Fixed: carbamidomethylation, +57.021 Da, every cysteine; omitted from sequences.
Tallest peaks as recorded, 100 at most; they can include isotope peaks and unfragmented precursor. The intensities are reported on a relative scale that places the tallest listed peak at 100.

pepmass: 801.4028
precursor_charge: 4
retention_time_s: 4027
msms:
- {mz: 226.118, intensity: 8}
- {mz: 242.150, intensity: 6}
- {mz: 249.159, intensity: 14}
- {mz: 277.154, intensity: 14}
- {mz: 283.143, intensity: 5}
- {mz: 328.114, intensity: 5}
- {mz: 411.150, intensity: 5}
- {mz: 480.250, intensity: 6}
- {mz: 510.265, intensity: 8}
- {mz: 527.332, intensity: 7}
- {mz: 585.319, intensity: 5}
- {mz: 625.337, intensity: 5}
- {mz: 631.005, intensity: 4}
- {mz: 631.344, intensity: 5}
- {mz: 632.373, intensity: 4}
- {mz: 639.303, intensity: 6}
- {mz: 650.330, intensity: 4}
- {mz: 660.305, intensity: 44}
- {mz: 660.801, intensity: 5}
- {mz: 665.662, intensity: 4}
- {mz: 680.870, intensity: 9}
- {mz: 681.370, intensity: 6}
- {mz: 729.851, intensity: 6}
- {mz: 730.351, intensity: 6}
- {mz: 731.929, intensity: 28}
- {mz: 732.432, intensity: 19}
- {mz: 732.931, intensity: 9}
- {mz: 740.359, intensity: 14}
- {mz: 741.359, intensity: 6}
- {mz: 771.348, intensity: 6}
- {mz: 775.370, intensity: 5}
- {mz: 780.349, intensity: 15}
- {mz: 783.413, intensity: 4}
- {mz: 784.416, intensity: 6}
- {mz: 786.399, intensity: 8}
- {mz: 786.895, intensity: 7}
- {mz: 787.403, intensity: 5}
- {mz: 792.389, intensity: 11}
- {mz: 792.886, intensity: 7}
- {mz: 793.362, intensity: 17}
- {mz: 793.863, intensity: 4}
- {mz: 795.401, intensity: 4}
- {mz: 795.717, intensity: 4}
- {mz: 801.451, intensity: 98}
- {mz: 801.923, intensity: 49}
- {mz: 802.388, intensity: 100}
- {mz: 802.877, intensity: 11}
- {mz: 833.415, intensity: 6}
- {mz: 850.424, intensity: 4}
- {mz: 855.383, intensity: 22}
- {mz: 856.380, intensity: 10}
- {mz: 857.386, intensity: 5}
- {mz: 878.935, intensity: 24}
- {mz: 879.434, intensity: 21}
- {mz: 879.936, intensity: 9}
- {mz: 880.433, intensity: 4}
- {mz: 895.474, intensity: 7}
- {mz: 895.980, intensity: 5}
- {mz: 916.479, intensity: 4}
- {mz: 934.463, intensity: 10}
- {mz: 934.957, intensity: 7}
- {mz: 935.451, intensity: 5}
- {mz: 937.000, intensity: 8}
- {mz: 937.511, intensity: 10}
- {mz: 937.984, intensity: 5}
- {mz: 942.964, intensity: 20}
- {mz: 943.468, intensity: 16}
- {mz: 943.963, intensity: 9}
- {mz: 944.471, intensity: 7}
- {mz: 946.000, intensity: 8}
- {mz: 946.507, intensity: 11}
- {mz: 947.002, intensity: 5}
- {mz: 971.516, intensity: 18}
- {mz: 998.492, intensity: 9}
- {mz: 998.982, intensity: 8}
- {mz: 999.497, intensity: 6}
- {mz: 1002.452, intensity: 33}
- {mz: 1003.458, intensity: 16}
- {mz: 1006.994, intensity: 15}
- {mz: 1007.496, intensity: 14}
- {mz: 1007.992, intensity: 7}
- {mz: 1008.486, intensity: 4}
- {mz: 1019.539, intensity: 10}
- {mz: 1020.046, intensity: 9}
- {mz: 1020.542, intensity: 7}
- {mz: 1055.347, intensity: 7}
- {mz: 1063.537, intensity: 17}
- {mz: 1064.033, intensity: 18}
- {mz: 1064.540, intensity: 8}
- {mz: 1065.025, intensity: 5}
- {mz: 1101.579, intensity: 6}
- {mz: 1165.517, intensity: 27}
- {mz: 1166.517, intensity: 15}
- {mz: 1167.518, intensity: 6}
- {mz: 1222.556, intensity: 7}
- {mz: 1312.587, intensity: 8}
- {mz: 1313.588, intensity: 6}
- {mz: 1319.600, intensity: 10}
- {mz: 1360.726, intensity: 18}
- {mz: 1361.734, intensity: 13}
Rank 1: REIKPPFKPAVAQPDDTFYFDTEFTSR (confident)
Modified residues: none
Elemental formula: C148H216N36O44
Theoretical neutral mass: 3201.5771 Da
Bond coverage: 11 of 26
Protein: Ribosomal protein S6 kinase alpha-1 (Rps6ka1, P18653)
Residues: 321-347
Precursor neutral mass: 3201.582 Da
Peaks accounted for: 510.265 = y4, 639.303 = y5, 740.359 = y6, 855.383 = y7, 1002.452 = y8, 1165.517 = y9, 1312.587 = y10, 527.332 = b4, 632.373 = b11²⁺, 731.929 = b13²⁺, 895.474 = b16²⁺, 946.000 = b17²⁺, 631.005 = b17³⁺, 1019.539 = b18²⁺, 783.413 = b20³⁺, 937.000 = b17-H2O²⁺, 242.150 = AVA internal, 328.114 = PDD internal, 631.344 = b17³⁺ isotope, 732.432 = b13²⁺ isotope, 732.931 = b13²⁺ 2nd isotope, 741.359 = y6 isotope, 856.380 = y7 isotope, 857.386 = y7 2nd isotope, 895.980 = b16²⁺ isotope, 946.507 = b17²⁺ isotope, 947.002 = b17²⁺ 2nd isotope, 1003.458 = y8 isotope, 1020.046 = b18²⁺ isotope, 1020.542 = b18²⁺ 2nd isotope, 1166.517 = y9 isotope, 1167.518 = y9 2nd isotope, 1313.588 = y10 isotope

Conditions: Sample source (organism): Mus musculus. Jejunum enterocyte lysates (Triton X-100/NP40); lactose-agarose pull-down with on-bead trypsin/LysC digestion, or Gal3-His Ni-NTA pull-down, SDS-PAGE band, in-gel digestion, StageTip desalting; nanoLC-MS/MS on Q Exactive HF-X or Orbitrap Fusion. Digestion enzyme: trypsin. Fragmentation = HCD.